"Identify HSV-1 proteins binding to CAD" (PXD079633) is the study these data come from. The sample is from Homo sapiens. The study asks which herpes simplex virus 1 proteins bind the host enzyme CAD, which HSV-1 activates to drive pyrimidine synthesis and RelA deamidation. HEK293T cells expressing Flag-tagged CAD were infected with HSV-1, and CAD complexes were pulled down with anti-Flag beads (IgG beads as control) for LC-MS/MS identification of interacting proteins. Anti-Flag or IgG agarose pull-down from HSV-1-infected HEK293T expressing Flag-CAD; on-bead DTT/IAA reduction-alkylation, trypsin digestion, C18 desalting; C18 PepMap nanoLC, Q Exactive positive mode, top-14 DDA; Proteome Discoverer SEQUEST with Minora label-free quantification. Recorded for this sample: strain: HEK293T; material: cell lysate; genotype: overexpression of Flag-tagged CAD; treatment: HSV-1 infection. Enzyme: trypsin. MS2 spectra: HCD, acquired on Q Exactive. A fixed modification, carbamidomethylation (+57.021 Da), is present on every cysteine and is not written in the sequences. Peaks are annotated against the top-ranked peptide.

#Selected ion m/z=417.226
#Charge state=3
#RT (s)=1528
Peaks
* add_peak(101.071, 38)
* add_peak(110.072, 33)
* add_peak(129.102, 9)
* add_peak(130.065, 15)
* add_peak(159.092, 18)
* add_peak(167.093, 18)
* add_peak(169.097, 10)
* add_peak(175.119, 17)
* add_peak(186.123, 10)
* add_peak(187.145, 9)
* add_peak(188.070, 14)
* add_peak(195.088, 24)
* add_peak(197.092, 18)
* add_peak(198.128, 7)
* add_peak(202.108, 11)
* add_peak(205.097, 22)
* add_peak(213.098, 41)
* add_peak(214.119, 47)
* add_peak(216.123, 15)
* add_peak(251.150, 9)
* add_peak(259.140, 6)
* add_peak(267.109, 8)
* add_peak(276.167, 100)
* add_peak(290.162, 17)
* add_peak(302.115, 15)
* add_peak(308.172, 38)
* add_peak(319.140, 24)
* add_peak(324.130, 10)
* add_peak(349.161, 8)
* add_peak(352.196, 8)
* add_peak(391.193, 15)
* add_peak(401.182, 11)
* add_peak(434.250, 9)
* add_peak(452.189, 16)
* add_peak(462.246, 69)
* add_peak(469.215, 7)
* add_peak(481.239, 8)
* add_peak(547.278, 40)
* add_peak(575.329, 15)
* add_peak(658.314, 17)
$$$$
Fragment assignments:
175.119 → y1 +R
276.167 → y2 +T
391.193 → y3 +D
547.278 → y5 +GV
195.088 → b2 +HG
308.172 → b3 +I
462.246 → b5 +PG
575.329 → b6 +L
352.196 → b7++ +Q
259.140 → y2-NH3
658.314 → y6-NH3
290.162 → b3-H2O
167.093 → a2
434.250 → a5
101.071 → imm. Q
110.072 → imm. H
Sequence: HGIPGLQGVDTR, 0.99
Modified residues: none | Chemical formula: C53H88N18O17 | Share of listed intensity explained: 56% | Backbone bonds with an ion: 8 of 11 | Taxon: Homo sapiens | Specificity: one end was not made by the enzyme